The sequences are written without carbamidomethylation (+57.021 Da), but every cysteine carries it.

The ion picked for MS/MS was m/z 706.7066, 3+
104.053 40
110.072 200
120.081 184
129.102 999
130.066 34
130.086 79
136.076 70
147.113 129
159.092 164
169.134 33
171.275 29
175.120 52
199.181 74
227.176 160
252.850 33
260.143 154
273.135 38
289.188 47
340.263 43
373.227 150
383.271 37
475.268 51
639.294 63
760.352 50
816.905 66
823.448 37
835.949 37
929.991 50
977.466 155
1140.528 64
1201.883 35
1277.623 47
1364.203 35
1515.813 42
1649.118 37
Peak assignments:
y1 +K 147.113
y3 +AA 289.188
y4 +W 475.268
y9 977.466
y10 +Y 1140.528
y11^2+ +H 639.294
y13^2+ +LE 760.352
y14^2+ +I 816.905
y16^2+ +LI 929.991
b2 +MK 260.143
b3 +L 373.227
y1-H2O 129.102
y1-NH3 130.086
internal LI-CO 199.181
internal LI 227.176
immonium M 104.053
immonium H 110.072
immonium Y 136.076
immonium W 159.092
Possible peptides:
#1 MKLIILEHYSQASEWAAK (99%)
Molecular formula: C97H152N24O27S; Matched intensity: 79%; Cleavages seen: 10 of 17; Protein match: Glucosamine-6-phosphate deaminase 1 (GNPDA1, P46926); Organism: Homo sapiens; Neutral mass: 2117.098 Da; Order not shown by the fragments: M1-K2, L6-E7, S10-E14

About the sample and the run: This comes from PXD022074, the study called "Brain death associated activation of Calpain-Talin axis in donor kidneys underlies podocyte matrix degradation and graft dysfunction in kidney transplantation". The material is from Homo sapiens. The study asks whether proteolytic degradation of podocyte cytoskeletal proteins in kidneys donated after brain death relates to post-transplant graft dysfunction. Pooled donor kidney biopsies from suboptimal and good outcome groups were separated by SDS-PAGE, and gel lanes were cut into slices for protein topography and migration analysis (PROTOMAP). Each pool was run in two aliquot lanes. Sample details: run type: fraction series; material: kidney cortex biopsy, pooled; fraction: gel slice 17. The peptides result from digestion with trypsin. Spectrometer: Q Exactive HF.